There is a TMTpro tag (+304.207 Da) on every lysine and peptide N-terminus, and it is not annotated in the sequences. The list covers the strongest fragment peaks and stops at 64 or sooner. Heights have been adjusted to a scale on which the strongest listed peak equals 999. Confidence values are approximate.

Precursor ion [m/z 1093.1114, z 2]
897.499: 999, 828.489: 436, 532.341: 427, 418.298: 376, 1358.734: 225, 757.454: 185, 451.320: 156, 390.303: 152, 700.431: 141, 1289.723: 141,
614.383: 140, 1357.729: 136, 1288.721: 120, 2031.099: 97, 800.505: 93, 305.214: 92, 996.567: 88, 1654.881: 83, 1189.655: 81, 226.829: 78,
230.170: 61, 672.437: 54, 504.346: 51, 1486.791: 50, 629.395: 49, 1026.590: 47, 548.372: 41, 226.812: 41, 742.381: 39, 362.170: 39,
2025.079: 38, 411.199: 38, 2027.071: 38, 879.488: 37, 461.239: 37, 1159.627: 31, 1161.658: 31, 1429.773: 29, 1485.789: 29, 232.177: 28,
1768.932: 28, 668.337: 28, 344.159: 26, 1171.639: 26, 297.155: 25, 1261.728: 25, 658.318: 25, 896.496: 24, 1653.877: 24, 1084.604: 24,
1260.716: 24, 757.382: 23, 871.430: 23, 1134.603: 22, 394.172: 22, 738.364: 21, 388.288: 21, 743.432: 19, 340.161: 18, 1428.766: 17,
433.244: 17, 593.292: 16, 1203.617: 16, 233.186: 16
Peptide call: INPAGAPTYVPGEYK
Estimated probability: 99%
Modified residues: only the fixed ones; Molecular formula: C89[13C]14H159N19[15N]4O28; Calculated mass: 2184.2076 Da; Precursor mass error: +0.3 ppm; Bonds covered: 12 of 14; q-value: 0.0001; Order not fixed by the main ion series: P7-T8, P11-G12
Labelled peaks: 451.32 = y1; 614.38 = y2; 743.43 = y3; 897.50 = y5; 996.57 = y6; 1159.63 = y7; 1357.73 = y9; 1428.77 = y10; 1485.79 = y11; 1653.88 = y13; 418.30 = b1; 532.34 = b2; 629.40 = b3; 700.43 = b4; 757.45 = b5; 828.49 = b6; 1026.59 = b8; 1189.66 = b9; 1288.72 = b10; 879.49 = y5-H2O; 1171.64 = b9-H2O; 390.30 = a1; 504.35 = a2; 672.44 = a4; 1161.66 = a9; 1084.60 = p-NH3²⁺; 297.16 = internal PAGA; 340.16 = internal NPAG; 344.16 = internal PTY-H2O; 362.17 = internal PTY; 461.24 = internal PTYV; 305.21 = cleaved tag; 1289.72 = b10 13C; 1429.77 = y10 13C; 1486.79 = y11 13C

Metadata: Proteolysis: trypsin. Instrument | Orbitrap Fusion Lumos.